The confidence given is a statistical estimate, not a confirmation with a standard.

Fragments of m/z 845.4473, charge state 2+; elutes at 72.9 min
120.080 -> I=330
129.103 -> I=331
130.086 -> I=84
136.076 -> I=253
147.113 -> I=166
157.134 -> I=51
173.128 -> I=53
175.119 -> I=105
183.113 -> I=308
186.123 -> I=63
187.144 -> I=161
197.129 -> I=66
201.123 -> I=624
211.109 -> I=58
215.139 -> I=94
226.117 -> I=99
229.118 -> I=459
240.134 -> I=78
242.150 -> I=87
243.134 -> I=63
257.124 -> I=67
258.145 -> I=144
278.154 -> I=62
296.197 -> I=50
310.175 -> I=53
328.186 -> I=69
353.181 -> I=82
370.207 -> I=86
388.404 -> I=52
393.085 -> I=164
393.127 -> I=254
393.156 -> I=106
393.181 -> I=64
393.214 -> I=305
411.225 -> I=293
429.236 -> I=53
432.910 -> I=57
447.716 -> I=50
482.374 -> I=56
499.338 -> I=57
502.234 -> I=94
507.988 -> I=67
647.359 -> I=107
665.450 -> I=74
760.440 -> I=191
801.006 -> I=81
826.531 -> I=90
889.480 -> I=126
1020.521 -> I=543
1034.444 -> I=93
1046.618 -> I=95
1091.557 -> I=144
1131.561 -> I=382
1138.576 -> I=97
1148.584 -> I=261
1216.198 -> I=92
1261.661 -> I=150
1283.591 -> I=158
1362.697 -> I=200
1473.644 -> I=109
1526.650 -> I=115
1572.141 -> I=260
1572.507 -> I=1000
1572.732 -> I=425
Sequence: EVVTLQMELQQIMK - 0.99
Modifications: none
Formula: C73H128N18O23S2
Calculated mass: 1688.8841 Da
Precursor mass error: -2.4 ppm
Bonds covered: 10 of 13
From protein: glutamine--fructose-6-phosphate transaminase (isomerizing) (A0A3Q0KML9)
Position in protein: 325-338
Measured neutral mass: 1688.880 Da
Peak identities: 147.11 y1; 278.15 y2; 647.36 y5; 760.44 y6; 889.48 y7; 1020.52 y8; 1148.58 y9; 1261.66 y10; 1362.70 y11; 229.12 b2; 328.19 b3; 429.24 b4; 129.10 y1-H2O; 130.09 y1-NH3; 1131.56 y9-NH3; 211.11 b2-H2O; 310.18 b3-H2O; 411.23 b4-H2O; 201.12 a2; 370.21 int(LQQ); 502.23 int(LQME)

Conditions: Organism of origin: Schistosoma mansoni. Recorded for this sample: material: esophageal fragment; time: adult, 45 days after mouse infection. The protease here was trypsin.